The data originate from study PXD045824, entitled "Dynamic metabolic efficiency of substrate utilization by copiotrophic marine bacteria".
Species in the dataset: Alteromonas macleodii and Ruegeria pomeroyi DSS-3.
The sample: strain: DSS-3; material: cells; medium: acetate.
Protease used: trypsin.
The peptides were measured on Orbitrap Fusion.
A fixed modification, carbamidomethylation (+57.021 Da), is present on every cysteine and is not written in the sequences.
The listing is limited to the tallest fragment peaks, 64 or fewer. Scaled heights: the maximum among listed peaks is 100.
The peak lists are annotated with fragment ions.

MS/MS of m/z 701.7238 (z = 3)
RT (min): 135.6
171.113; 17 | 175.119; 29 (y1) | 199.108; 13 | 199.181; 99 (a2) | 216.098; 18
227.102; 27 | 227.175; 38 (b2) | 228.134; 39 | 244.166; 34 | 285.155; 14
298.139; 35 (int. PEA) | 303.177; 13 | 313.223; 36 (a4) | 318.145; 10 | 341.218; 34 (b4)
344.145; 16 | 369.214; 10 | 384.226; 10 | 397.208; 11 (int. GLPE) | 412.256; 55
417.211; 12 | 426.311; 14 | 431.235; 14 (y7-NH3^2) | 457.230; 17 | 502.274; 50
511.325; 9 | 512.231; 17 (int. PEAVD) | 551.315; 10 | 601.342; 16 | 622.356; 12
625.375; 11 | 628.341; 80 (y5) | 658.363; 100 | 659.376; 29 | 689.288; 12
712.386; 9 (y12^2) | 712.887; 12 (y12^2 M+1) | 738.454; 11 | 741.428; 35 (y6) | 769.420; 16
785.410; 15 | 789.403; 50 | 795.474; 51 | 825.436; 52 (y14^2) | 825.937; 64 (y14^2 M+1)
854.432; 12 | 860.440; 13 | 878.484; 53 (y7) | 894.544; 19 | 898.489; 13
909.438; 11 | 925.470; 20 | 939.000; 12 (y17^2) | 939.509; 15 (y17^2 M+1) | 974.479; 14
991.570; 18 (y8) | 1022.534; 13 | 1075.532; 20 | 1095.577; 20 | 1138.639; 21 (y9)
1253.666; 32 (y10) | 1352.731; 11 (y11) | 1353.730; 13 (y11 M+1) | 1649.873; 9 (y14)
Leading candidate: ILGGLPEAVDFLHLPNLER, near certain
Elemental formula: C97H155N25O27
Calculated monoisotopic mass: 2102.1524 Da
Mass error: -1.4 ppm
Bonds covered: 12 of 18
Protein: Uncharacterized protein (SPO0348, Q5LXE2)
Location: 135-153
Species: Ruegeria pomeroyi
Observed mass: 2102.150 Da
Residues whose order the peaks leave open: P6-E7, P15-E18
Probably mixed in: IGGGVAGDVGAALGLVGINVPAPK, charge 3, m/z 701.40; its peaks: b2 171.113, b3 228.134, y2 244.166, b4 285.155, b5 384.226, y4 412.256, y5 511.325, y7 738.454, y8 795.474, b11 854.432, y9 894.544, b12 925.470, b14 1095.577